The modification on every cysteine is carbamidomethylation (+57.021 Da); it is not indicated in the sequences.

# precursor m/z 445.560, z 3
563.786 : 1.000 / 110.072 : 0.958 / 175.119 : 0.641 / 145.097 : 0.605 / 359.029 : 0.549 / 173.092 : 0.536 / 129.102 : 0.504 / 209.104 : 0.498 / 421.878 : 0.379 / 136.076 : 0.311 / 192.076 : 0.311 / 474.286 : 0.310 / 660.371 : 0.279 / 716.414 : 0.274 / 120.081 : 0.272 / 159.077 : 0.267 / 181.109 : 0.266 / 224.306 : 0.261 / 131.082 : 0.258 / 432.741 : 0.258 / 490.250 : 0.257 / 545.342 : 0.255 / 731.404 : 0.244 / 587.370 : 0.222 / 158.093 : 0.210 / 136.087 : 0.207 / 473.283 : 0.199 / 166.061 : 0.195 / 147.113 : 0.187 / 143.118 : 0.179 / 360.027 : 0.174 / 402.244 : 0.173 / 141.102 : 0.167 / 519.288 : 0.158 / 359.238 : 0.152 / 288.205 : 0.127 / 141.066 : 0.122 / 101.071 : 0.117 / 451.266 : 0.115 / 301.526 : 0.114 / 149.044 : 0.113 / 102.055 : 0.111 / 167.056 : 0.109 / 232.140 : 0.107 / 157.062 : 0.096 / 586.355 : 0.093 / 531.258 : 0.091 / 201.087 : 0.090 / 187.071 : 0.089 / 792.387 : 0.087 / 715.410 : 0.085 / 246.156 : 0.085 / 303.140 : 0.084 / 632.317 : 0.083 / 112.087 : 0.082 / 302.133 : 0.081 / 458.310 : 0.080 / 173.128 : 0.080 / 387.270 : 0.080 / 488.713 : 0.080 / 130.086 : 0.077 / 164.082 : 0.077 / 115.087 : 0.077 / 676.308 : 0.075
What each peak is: 175.119 is y1 +R, 288.205 is y2 +L, 451.266 is y3 +Y, 432.741 is y6^2+ +RQE, 490.250 is y7^2+ +D, 563.786 is y8^2+ +F, 632.317 is y9^2+ +H, 421.878 is y9^3+, 209.104 is b2 +AH, 158.093 is y1-NH3, 181.109 is a2, 101.071 is imm. Q, 102.055 is imm. E, 110.072 is imm. H, 112.087 is imm. R-NH3, 120.081 is imm. F, 136.076 is imm. Y
Top hit: AHFDRQEYLR (prob. 99%)
Elemental formula: C59H87N19O17; Bonds covered: 7 of 9; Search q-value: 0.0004; From protein: Methyltransferase (OGH68_20180, A0ABY6I9M4)

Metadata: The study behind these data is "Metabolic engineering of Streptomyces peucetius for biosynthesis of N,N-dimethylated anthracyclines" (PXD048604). Sample from Streptomyces peucetius subsp. caesius. Digestion of the proteins employed trypsin. Acquired on Q Exactive HF with HCD.